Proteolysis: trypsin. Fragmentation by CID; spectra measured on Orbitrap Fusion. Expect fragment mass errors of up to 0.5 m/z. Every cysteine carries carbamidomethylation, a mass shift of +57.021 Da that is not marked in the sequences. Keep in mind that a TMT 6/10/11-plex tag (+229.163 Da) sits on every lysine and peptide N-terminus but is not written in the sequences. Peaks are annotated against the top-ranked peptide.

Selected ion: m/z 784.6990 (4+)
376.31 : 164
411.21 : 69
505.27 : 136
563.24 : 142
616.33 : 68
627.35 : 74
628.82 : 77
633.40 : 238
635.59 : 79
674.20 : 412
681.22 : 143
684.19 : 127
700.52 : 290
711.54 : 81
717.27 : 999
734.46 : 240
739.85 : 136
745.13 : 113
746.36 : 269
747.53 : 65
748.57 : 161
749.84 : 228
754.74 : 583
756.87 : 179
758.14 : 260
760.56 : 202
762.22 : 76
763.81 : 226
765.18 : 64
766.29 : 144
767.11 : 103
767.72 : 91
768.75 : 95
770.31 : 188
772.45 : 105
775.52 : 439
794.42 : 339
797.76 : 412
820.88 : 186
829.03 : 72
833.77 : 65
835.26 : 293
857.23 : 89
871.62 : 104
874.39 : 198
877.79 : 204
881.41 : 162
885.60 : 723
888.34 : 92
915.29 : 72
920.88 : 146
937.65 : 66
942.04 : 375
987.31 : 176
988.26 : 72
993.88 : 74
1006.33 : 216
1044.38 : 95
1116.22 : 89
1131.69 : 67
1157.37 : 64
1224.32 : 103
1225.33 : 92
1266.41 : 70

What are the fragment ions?
376.31 = y1; 505.27 = y2; 633.40 = y3; 746.36 = y4; 874.39 = y5; 627.35 = y8(2+); 748.57 = y10(2+); 756.87 = b9(2+); 820.88 = b10(2+); 885.60 = b11(2+); 942.04 = b12(2+); 674.20 = b13(3+); 717.27 = b14(3+); 1131.69 = b15(2+); 754.74 = b15(3+); 797.76 = b16(3+); 835.26 = b17(3+); 616.33 = y3-NH3; 700.52 = b2 or b8(2+); 747.53 = y4 M+1

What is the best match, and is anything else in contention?
KLNQQAEELQEIHEIQLQEK
How sure: very high

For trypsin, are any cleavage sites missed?
1 missed: after K1.